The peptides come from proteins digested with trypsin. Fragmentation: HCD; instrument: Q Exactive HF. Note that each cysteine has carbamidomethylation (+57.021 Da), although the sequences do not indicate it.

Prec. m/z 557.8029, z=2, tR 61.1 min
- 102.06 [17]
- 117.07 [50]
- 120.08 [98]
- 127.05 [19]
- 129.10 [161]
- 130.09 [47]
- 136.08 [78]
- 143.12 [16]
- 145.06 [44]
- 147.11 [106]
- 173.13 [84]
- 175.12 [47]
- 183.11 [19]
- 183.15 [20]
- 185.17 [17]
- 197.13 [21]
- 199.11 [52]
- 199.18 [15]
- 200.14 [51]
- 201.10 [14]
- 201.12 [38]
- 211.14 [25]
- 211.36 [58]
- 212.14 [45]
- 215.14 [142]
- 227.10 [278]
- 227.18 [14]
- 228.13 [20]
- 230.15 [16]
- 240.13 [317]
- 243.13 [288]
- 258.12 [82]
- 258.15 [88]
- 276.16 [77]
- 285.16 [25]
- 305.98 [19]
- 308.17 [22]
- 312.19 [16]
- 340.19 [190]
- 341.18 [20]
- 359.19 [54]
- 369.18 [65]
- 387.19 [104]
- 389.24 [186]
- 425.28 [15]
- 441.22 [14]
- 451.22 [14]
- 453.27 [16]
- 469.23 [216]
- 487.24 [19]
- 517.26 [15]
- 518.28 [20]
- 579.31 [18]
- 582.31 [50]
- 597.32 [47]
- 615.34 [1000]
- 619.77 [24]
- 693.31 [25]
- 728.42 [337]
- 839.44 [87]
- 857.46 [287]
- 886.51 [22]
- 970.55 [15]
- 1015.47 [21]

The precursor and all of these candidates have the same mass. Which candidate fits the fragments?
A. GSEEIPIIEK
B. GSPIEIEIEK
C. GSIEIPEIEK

It is C, GSIEIPEIEK. The b and y ion matches total 6 for A, 8 for B and 13 for C.

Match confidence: near certain
Peak identities: y1 at 147.11, y2 at 276.16, y3 at 389.24, y4 at 518.28, y5 at 615.34, y5^2+ at 308.17, y6 at 728.42, y7 at 857.46, y8 at 970.55, b2 at 145.06, b4 at 387.19, b6 at 597.32, b8 at 839.44, y1-H2O at 129.10, y1-NH3 at 130.09, b2-H2O at 127.05, b3-H2O at 240.13, b4-H2O at 369.18, b6-H2O at 579.31, a2 at 117.07, a3 at 230.15, a4 at 359.19, int SI-CO at 173.13, int SI-H2O at 183.11, int IP-CO at 183.15, int PE-CO at 199.11, int SI at 201.12, int IP at 211.14, int IE-CO at 215.14, int PE at 227.10, int IE at 243.13, int EIP at 340.19, int IEIP at 453.27, int EIPE at 469.23, imm(E) at 102.06